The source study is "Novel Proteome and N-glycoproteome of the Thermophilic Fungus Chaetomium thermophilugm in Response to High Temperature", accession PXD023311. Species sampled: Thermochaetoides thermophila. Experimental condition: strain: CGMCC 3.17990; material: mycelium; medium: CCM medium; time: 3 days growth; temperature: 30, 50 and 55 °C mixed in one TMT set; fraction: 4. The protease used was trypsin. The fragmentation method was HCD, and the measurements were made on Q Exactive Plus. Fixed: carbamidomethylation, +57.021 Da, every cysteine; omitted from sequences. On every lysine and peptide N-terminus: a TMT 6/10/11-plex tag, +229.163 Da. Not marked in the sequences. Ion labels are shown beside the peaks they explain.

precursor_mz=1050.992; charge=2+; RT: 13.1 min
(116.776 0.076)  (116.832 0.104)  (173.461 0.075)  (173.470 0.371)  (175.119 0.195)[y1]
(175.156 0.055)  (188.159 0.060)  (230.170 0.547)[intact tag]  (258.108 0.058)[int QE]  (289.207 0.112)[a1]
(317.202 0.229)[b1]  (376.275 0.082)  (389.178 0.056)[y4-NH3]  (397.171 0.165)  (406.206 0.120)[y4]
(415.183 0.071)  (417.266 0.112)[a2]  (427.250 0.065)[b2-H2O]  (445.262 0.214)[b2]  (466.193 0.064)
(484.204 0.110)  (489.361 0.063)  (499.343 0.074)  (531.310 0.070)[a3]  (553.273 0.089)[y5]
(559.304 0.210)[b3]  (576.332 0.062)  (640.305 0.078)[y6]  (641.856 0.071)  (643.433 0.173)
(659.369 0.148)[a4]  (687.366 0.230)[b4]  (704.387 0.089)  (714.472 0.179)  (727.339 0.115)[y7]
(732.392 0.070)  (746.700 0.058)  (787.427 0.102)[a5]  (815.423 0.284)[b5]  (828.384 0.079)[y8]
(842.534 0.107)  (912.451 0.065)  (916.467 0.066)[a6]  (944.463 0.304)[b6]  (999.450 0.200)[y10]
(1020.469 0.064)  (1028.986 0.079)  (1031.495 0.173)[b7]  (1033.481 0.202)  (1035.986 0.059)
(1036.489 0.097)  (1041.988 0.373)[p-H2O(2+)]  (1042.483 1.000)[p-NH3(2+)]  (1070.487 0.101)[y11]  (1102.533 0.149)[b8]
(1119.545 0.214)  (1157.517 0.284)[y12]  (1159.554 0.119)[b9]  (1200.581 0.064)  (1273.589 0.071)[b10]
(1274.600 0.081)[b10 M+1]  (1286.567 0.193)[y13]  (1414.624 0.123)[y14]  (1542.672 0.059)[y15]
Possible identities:
1. SQNQQESAGNTSSFGSSR: 0.99
Chemical formula: C80[13C]4H134N27[15N]O35; Monoisotopic mass: 2099.9671 Da; Matched intensity: 68%; Cleavages seen: 15 of 17; Source protein: Uncharacterized protein (CTHT_0019400, G0S324); Neutral mass: 2099.969 Da